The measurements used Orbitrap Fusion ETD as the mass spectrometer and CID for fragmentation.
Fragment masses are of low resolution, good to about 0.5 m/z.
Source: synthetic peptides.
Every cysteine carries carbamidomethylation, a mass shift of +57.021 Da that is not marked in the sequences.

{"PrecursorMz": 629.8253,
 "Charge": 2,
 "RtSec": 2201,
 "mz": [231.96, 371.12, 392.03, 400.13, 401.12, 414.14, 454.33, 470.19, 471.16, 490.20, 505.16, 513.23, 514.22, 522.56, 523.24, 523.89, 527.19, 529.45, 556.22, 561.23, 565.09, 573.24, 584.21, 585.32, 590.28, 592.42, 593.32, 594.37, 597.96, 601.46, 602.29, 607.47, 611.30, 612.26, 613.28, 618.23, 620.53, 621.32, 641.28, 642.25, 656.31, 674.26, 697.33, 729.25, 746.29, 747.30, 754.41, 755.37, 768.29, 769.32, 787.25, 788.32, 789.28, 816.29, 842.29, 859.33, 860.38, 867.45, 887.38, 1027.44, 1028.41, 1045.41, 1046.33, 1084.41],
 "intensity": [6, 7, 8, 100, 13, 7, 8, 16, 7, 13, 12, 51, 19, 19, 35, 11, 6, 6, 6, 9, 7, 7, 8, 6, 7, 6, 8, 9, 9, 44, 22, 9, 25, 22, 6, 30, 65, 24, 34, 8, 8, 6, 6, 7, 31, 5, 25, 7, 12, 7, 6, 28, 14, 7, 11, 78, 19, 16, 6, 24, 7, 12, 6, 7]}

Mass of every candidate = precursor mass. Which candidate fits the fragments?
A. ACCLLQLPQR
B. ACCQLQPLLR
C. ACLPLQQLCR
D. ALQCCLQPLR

A. The counts of b and y ions that match are 14 for A, 8 for B, 5 for C and 4 for D.

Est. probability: 99%
Peak assignments: [(400.13, "y3"), (513.23, "y4"), (641.28, "y5"), (754.41, "y6"), (867.45, "y7"), (1027.44, "y8"), (594.37, "y9(2+)"), (231.96, "b2"), (392.03, "b3"), (505.16, "b4"), (618.23, "b5"), (746.29, "b6"), (859.33, "b7"), (1084.41, "b9"), (729.25, "b6-NH3"), (842.29, "b7-NH3"), (590.28, "a5"), (620.53, "precursor-H2O(2+)"), (401.12, "y3 iso1"), (642.25, "y5 iso1"), (747.30, "b6 iso1"), (755.37, "y6 iso1"), (860.38, "b7 iso1"), (1028.41, "y8 iso1")]